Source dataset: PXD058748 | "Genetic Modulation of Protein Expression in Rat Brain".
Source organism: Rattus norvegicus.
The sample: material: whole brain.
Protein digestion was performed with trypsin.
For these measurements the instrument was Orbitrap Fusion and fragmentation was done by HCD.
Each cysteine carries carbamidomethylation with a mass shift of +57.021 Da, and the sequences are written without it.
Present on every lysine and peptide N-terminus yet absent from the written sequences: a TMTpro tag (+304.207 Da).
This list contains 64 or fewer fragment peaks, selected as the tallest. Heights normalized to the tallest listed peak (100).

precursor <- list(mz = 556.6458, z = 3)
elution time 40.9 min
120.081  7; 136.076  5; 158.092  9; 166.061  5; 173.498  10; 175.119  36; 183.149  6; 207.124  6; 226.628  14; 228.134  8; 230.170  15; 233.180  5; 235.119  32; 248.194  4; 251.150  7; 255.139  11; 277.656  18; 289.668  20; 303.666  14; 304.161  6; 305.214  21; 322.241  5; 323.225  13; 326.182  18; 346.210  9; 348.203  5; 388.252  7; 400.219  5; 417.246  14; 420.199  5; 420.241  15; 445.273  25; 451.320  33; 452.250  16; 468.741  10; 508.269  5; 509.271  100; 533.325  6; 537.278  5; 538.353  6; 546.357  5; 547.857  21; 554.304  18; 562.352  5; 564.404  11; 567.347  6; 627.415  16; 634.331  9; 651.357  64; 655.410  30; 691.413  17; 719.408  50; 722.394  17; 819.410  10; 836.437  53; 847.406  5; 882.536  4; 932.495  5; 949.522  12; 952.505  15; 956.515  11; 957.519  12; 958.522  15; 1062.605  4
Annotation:
  175.12 y(1)
  304.16 y(2)
  417.25 y(3)
  554.30 y(4)
  277.66 y(4)^2+
  651.36 y(5)
  326.18 y(5)^2+
  722.39 y(6)
  836.44 y(7)
  949.52 y(8)
  1062.61 y(9)
  452.25 b(1)
  509.27 b(2)
  719.41 b(4)
  158.09 y(1)-17
  400.22 y(3)-17
  537.28 y(4)-17
  634.33 y(5)-17
  819.41 y(7)-17
  932.50 y(8)-17
  445.27 b(2)-64
  655.41 b(4)-64
  882.54 b(6)-64
  691.41 a(4)
  207.12 internal PH-28
  228.13 internal IN
  235.12 internal PH
  251.15 internal HL
  348.20 internal PHL
  420.20 internal NAPH
  305.21 tag ion
Peptide call: M[Oxidation]GPLINAPHLER
Match probability: 99%
Modified residues: oxidation on M1
Calculated monoisotopic mass: 1666.9150 Da
Precursor mass error: +0.4 ppm
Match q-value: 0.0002
Organism: Rattus norvegicus
Residues whose order the peaks leave open: none